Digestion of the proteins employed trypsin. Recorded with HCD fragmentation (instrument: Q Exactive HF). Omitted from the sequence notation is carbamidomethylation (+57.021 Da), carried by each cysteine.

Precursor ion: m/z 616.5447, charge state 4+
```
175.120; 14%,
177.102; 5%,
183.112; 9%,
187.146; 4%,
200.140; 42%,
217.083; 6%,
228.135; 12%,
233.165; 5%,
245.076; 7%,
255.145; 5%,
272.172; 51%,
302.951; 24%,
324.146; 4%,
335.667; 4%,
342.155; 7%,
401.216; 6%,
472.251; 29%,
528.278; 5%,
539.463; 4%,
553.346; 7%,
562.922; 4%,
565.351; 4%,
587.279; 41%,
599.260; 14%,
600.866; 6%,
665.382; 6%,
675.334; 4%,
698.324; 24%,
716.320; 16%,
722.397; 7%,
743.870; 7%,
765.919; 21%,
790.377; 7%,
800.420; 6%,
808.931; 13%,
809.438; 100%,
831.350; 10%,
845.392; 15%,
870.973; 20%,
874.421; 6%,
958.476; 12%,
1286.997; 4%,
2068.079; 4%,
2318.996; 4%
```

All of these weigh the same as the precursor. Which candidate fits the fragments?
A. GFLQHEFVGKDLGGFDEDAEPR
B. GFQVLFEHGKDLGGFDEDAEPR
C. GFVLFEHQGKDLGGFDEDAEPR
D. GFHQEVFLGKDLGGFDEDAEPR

D
Matched b and y ion counts: 9 for A, 9 for B, 9 for C and 13 for D.

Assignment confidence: 0.99
Identified fragments: y1 = 175.120, y2 = 272.172, y3 = 401.216, y4 = 472.251, y5 = 587.279, y6 = 716.320, y7 = 831.350, b3 = 342.155, b5 = 599.260, b6 = 698.324, b7 = 845.392, b8 = 958.476, b16²⁺ = 874.421, y2-NH3 = 255.145, b3-H2O = 324.146, a2 = 177.102, internal DE-CO = 217.083, internal LGG = 228.135, internal DE = 245.076